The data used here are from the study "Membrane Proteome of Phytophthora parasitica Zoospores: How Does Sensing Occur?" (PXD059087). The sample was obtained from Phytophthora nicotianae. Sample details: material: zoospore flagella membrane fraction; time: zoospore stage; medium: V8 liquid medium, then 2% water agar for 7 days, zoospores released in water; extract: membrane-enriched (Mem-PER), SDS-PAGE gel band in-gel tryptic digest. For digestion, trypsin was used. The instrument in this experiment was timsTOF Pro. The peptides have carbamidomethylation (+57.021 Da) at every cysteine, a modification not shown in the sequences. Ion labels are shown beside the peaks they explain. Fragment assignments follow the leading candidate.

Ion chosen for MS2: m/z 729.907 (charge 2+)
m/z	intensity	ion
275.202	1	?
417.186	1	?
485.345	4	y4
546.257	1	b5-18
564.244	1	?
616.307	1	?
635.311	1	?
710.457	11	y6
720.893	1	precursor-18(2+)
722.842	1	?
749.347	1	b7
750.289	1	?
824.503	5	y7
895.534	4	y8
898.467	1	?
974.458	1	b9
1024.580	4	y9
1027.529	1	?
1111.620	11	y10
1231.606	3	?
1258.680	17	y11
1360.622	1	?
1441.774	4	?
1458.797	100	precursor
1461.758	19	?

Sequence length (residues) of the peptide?
Residue count: 13.

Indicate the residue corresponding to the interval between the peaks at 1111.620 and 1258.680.
Subtraction gives 147.060, which matches the residue mass of phenylalanine (F) (147.068).

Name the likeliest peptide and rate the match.
SLFSEANPQPIKK
ID confidence: firm, 99%
Next best: none

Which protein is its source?
4-hydroxy-tetrahydrodipicolinate synthase (AM587_10013520, W2JBS0), residues 243 to 255.

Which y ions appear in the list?
y4, y6, y7, y8, y9, y10 and y11.